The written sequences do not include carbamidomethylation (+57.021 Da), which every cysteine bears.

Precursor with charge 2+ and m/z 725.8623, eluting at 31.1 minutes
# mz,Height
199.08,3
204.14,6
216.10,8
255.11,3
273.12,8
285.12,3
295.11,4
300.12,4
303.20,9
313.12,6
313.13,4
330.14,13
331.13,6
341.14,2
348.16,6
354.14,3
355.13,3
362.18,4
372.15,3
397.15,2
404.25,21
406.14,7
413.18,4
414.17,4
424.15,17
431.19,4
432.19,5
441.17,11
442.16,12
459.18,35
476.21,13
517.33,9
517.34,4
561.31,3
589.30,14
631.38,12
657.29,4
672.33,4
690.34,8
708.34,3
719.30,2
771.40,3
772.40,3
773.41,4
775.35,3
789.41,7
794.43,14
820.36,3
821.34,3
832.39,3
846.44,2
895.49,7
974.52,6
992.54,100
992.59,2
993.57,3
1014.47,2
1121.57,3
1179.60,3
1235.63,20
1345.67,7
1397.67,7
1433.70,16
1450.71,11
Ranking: {"SQGGEPTYNITVGK": 0.99}
Mods: none
Calculated monoisotopic mass: 1449.7100 Da
Explained intensity: 68%
Order not shown by the fragments: S1-Q2, V12-K14
Fragment ions: 199.08 -> b2-NH3; 255.11 -> b3-H2O; 273.12 -> b3; 303.20 -> y3; 313.12 -> b4-NH3; 330.14 -> b4; 341.14 -> GGEP internal; 372.15 -> QGGE internal; 404.25 -> y4; 431.19 -> a5; 441.17 -> b5-H2O; 442.16 -> b5-NH3; 459.18 -> b5; 476.21 -> PTYN internal; 517.33 -> y5; 589.30 -> PTYNI internal; 631.38 -> y6; 657.29 -> b7; 690.34 -> PTYNIT internal; 794.43 -> y7; 820.36 -> b8; 895.49 -> y8; 974.52 -> y9-H2O; 992.54 -> y9; 1121.57 -> y10; 1235.63 -> y12; 1345.67 -> y13-H2O; 1450.71 -> precursor

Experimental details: The enzyme used for digestion was trypsin. Run on timsTOF Pro.